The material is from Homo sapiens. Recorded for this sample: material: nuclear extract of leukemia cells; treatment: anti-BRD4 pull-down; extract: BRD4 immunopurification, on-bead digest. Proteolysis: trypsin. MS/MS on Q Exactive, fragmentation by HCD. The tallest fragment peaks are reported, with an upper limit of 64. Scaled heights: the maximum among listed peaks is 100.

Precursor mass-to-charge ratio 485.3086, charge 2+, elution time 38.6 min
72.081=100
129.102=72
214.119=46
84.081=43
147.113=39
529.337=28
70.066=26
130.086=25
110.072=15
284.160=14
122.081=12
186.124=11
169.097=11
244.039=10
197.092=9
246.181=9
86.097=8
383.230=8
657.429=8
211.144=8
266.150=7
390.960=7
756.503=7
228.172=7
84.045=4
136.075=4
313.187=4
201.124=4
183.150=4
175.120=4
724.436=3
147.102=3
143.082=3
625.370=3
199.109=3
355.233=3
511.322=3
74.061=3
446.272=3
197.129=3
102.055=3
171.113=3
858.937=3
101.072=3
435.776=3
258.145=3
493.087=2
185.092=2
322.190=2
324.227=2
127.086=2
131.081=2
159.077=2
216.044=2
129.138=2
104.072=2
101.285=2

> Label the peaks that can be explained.
| m/z | ion |
|---|---|
| 147.113 | y1 |
| 246.181 | y2 |
| 529.337 | y5 |
| 657.429 | y6 |
| 756.503 | y7 |
| 435.776 | y8++ |
| 214.119 | b2 |
| 313.187 | b3 |
| 625.370 | b6 |
| 724.436 | b7 |
| 129.102 | y1-H2O |
| 130.086 | y1-NH3 |
| 228.172 | y2-H2O |
| 511.322 | y5-H2O |
| 197.092 | b2-NH3 |
| 186.124 | a2 |
| 185.092 | int. PS |
| 266.150 | int. PSV-H2O |
| 284.160 | int. PSV |
| 383.230 | int. PSVV |
| 70.066 | P immonium |
| 72.081 | V immonium |
| 84.081 | K-NH3 immonium |

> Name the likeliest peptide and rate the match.
VNVKPSVVK
Assignment confidence: 99%

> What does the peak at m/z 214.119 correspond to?
The ion b2 gives the peak at m/z 214.119; it corresponds to the first 2 residues (VN), charge 1+.